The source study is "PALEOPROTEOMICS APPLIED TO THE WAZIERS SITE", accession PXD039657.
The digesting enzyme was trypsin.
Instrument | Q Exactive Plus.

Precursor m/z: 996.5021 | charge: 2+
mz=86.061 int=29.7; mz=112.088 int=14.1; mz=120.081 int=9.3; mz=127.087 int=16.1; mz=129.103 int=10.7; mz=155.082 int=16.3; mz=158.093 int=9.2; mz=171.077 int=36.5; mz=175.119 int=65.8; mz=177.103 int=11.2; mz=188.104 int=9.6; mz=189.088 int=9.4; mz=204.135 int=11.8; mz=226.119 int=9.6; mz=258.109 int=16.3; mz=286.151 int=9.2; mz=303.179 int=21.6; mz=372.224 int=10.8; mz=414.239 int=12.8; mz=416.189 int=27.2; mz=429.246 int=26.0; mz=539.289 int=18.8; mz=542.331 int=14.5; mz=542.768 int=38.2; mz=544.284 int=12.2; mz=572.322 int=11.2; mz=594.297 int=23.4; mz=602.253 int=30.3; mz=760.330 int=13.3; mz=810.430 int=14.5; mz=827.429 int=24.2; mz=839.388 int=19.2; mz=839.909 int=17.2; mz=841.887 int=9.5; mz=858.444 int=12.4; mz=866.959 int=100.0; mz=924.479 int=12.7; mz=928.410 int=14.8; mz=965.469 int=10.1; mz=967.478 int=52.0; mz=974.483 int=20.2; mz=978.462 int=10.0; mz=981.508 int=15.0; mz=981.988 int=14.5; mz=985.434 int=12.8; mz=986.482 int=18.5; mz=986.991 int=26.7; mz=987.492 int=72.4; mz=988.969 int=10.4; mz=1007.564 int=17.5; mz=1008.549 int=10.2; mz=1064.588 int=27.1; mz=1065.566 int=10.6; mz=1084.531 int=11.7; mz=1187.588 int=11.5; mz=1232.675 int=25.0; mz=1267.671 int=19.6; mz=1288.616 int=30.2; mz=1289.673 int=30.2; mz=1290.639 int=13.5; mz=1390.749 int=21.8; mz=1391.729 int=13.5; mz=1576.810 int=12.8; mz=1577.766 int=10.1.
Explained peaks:
y_19++	866.959
precursor-H2O++	987.492
y_1	175.119
internal GP[Oxidation]	171.077
b_6	602.253
b_4	416.189
y_12	1064.588
y_14	1232.675
y_16	1390.749
y_3	303.179
y_11	1007.564
internal GP	155.082
internal GP-CO	127.087
b_10	928.410
imm(R-NH3)	112.088
b_8	760.330
b_11	985.434
y_18	1576.810
y_20++	924.479
y_19-NH3++	858.444
y_6	572.322
internal GPA	226.119
y_1-NH3	158.093
y_3-NH3	286.151
Candidates:
#1 SGDRGETGPAGPAGPIGP[Oxidation]VGAR | 25%
#2 SGDRGETGPAGP[Oxidation]AGPIGPVGAR | 5%
#3 SGDRGETGPAGPAGP[Oxidation]IGPVGAR | 5%
These differ only in where the modification sits.
Precursor neutral mass: 1990.990 Da